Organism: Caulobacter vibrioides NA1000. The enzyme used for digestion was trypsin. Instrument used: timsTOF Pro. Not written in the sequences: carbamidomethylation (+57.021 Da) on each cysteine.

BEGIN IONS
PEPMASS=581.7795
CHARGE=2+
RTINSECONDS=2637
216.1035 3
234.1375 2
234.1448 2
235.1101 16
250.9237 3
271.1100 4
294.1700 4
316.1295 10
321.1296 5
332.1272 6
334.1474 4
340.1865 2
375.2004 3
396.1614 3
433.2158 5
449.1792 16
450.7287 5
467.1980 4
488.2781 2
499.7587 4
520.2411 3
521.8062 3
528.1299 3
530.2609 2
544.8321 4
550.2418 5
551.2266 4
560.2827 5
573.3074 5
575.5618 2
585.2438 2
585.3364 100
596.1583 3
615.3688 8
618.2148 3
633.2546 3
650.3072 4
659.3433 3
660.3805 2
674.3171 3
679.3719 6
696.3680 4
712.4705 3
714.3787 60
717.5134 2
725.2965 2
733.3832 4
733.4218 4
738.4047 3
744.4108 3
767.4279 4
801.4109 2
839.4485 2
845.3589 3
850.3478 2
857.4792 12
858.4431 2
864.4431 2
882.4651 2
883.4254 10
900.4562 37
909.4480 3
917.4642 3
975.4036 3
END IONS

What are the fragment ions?
y3+ +EAR = 375.20, y4+ +L = 488.28, y5+ +P = 585.34, y6+ +E = 714.38, y7+ +W = 900.46, y7++ = 450.73, b3+ +DFW = 449.18, y6-H2O+ = 696.37, y7-NH3+ = 883.43, a2+ = 235.11, internal WE = 316.13, internal EPL = 340.19

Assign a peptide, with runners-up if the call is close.
DFWEPLEAR
P(correct): 99%

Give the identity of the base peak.
What appears at m/z 585.3364 is y5+, namely the last 5 residues (PLEAR), charge 1+.